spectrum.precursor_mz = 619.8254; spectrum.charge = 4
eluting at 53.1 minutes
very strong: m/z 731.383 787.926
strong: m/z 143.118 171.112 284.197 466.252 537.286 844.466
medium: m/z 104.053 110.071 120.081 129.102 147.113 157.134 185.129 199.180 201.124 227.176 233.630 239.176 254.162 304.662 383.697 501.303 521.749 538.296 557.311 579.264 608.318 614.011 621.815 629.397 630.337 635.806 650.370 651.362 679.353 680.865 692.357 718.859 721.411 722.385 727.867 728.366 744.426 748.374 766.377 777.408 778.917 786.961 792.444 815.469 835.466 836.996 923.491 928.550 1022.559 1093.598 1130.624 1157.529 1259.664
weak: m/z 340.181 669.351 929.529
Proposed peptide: PRPEQASFEDLLAVMAALAPGHR (near certain)
Molecular formula: C109H174N32O32S
Calculated mass: 2475.2693 Da
Precursor mass error: +1.3 ppm
Intensity explained: 43%
Bond coverage: 15 of 22
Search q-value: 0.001
From protein: Phenylalanine--tRNA ligase beta subunit (pheT, B2UP38)
Taxon: Akkermansia muciniphila
Observed mass: 2475.272 Da
Cleavage: one end was not made by the enzyme
Residues whose order the peaks leave open: P1-R2, P3-Q5, F8-E9, P20-R23
Annotation: {"466.252": "y4", "233.630": "y4(2+)", "537.286": "y5", "650.370": "y6", "721.411": "y7", "792.444": "y8", "923.491": "y9", "1022.559": "y10", "1093.598": "y11", "254.162": "b2", "608.318": "b5", "304.662": "b5(2+)", "679.353": "b6", "340.181": "b6(2+)", "766.377": "b7", "383.697": "b7(2+)", "521.749": "b9(2+)", "1157.529": "b10", "579.264": "b10(2+)", "635.806": "b11(2+)", "692.357": "b12(2+)", "727.867": "b13(2+)", "777.408": "b14(2+)", "748.374": "b7-18", "718.859": "b13-18(2+)", "651.362": "a6", "284.197": "int(LAV)", "104.053": "imm M", "110.071": "imm H", "120.081": "imm F", "728.366": "b13(2+)+i"}

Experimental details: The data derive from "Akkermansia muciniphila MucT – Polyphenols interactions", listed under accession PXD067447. The sample was taken from Akkermansia muciniphila ATCC BAA-835. Sample conditions: strain: MucT (ATCC BAA-835); material: cells; medium: basal medium; treatment: vehicle control; time: 21 h. Digest: trypsin. The instrument in this experiment was Orbitrap Exploris 480; ions were fragmented by HCD.